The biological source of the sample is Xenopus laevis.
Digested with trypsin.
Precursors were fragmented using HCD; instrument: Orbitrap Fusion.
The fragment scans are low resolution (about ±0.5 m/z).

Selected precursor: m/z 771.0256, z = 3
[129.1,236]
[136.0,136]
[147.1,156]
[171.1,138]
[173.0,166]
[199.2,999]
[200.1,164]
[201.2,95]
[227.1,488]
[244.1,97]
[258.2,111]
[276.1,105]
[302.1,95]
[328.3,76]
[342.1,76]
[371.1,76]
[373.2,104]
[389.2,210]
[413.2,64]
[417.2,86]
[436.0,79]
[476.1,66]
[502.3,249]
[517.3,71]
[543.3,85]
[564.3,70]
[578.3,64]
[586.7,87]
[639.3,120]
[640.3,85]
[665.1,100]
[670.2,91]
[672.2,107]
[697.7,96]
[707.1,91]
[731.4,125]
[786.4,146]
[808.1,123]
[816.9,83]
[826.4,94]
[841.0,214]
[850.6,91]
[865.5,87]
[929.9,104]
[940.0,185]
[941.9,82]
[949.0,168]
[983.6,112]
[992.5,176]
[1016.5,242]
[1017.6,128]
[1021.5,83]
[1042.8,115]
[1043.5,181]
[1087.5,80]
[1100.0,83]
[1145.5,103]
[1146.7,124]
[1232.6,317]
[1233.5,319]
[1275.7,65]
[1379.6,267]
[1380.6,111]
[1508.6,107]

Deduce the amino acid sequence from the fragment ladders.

In neutral form, the 3+ precursor at m/z 771.0256 has a mass of 2310.055 Da.

y ladder, read from the C-terminal end, beginning with water plus a proton (19.018):
y1 147.1: +128.1 = K/Q
y2 276.1: +129.0 = E
y3 389.2: +113.1 = L/I
y4 502.3: +113.1 = L/I
y6 786.4: +284.1 = a gap, perhaps F + H, or H + M(+15.99), or K/Q + R
y8 1016.5: +230.1 = a gap, perhaps D + D, or E + T, or M + V
y9 1145.5: +129.0 = E
y10 1232.6: +87.1 = S
y11 1379.6: +147.0 = F
y12 1508.6: +129.0 = E
Delta mass, final y ion to intact peptide (MH+): 802.5 = an unassigned stretch

b ladder, read from the N-terminal end, beginning with a proton (1.007):
b2 227.1: +226.1 = a gap, perhaps E + P, or L/I + L/I
b3 328.3: +101.2 = T

The complement of y 1508.6 lies 475.2 from b 328.3: an unassigned stretch

Partial sequence: [226.1 Da]T[475.2 Da]EFSE[230.1 Da][284.1 Da]LLE(K/Q). L is written for L/I.

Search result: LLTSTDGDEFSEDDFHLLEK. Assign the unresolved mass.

Gap 226.1 -> LL (226.168)
Gap 475.2 -> STDGD (475.155)
Gap 230.1 -> DD (230.054)
Gap 284.1 -> FH (284.127)
The peptide's calculated mass is 2310.054 Da.

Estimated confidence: 0.99
Peak annotations: 147.1 y1; 276.1 y2; 389.2 y3; 502.3 y4; 786.4 y6; 1016.5 y8; 1145.5 y9; 1232.6 y10; 1379.6 y11; 1508.6 y12; 841.0 y14^2; 949.0 y16^2; 992.5 y17^2; 227.1 b2; 328.3 b3; 129.1 y1-18; 258.2 y2-18; 371.1 y3-18; 564.3 y9-18^2; 940.0 y16-18^2; 983.6 y17-18^2; 199.2 a2; 639.3 y5 or b12-18^2; 1017.6 y8 iso1; 1380.6 y11 iso1